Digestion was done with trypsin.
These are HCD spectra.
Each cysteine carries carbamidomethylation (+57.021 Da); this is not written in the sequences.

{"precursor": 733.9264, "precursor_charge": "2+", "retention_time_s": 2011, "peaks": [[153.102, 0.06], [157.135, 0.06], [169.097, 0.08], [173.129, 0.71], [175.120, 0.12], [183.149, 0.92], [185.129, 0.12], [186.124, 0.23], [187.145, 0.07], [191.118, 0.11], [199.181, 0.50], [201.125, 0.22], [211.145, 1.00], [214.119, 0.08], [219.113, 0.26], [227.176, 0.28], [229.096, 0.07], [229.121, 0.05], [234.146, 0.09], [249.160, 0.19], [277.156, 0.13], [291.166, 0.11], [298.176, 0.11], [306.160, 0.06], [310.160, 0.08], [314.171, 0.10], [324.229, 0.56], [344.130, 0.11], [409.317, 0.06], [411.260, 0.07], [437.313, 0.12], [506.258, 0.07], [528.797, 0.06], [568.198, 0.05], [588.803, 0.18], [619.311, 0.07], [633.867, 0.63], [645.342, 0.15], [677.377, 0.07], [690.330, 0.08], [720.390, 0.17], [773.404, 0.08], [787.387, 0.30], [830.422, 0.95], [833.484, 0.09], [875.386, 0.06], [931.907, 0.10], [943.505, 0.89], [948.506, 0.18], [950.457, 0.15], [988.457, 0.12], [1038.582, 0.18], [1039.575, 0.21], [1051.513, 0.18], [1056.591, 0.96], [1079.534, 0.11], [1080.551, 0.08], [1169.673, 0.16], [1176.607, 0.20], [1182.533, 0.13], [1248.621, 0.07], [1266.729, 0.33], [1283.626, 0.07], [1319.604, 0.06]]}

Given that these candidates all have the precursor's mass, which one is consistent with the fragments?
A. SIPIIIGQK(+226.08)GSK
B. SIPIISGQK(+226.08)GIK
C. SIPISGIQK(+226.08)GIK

Best fit: A

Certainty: 90%
Peak labels: 211.145: int IP, 1056.591: y8, 830.422: y6, 183.149: int IP-CO, 943.505: y7, 173.129: a2, 633.867: y10²⁺, 324.229: int IPI, 199.181: int II-CO, 1266.729: y10, 227.176: int II, 201.125: b2, 1038.582: y8-H2O, 1169.673: y9, 645.342: y4, 437.313: int IPII, 291.166: y3, 298.176: b3, 234.146: y2, 773.404: y5, 411.260: b4, 528.797: y8²⁺